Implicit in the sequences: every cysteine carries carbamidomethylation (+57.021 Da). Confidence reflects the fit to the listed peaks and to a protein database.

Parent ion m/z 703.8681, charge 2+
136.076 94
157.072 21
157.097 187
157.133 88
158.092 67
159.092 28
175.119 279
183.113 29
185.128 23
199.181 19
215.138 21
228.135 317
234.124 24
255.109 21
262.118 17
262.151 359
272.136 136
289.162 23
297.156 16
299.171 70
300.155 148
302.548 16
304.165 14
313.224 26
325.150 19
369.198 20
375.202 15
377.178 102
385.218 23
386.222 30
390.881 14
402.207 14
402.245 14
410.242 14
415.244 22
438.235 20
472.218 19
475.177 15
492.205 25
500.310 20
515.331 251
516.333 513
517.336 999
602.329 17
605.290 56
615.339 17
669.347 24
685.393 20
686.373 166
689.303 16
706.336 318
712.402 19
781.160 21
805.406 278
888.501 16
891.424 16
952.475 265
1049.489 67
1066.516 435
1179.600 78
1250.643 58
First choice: GVAINFVTLDDSR
Estimated confidence: near certain
Mods: none | Share of listed intensity explained: 53% | Protein: RNA helicase (KK1_013809, A0A151SUG8) | Location: 377-389 | Taxon: Cajanus cajan
Peak labels: 157.097 [b2], 157.133 [internal AI-CO], 158.092 [y1-NH3], 175.119 [y1], 185.128 [internal AI], 215.138 [internal TL], 228.135 [b3], 234.124 [internal NF-CO], 262.118 [internal NF], 262.151 [y2], 299.171 [internal AIN], 375.202 [internal INF], 377.178 [y3], 438.235 [b5-NH3], 475.177 [y4-NH3], 492.205 [y4], 602.329 [b6], 605.290 [y5], 706.336 [y6], 805.406 [y7], 952.475 [y8], 1049.489 [y9-NH3], 1066.516 [y9], 1179.600 [y10], 1250.643 [y11]

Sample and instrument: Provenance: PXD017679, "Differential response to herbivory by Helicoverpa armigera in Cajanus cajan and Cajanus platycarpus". The sample analysed here came from Cajanus cajan. Conditions of this sample: material: leaf. Digestion was done with trypsin. The peptides were measured on Q Exactive HF.